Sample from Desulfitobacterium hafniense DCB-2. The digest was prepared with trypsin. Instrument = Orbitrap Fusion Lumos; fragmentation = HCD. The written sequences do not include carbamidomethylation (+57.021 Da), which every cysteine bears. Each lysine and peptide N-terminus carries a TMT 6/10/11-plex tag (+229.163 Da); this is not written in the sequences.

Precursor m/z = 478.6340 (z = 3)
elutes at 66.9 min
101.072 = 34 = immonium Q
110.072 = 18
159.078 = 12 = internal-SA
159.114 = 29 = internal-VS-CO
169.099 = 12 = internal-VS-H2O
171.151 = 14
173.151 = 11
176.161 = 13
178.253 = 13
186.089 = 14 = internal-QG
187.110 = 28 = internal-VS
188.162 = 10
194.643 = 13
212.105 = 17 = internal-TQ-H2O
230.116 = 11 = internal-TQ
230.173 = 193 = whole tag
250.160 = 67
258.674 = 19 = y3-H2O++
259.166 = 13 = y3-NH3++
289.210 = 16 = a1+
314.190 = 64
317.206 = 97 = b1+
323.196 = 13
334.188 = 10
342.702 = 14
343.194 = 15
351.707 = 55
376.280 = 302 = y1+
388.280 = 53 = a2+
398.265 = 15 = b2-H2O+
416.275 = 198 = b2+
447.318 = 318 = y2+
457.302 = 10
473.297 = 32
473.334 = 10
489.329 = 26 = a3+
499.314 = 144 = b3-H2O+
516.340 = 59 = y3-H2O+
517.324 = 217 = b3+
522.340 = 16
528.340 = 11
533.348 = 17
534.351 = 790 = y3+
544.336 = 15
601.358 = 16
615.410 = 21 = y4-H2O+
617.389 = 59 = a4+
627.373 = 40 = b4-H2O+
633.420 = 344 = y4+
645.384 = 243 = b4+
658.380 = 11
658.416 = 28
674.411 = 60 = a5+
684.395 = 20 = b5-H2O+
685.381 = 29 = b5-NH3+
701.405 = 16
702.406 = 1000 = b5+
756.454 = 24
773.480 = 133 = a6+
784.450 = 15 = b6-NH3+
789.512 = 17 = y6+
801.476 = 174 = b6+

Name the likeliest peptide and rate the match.
SVTQGVVSAK 99%

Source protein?
2-alkenal reductase (Dhaf_4915, B8G0H3), residues 202 to 211.

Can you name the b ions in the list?
b1, b2, b3, b4, b5 and b6.

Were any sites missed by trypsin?
It has none.

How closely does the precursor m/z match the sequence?
The calculated m/z equals 478.6291; accordingly, the error equals +10.2 ppm.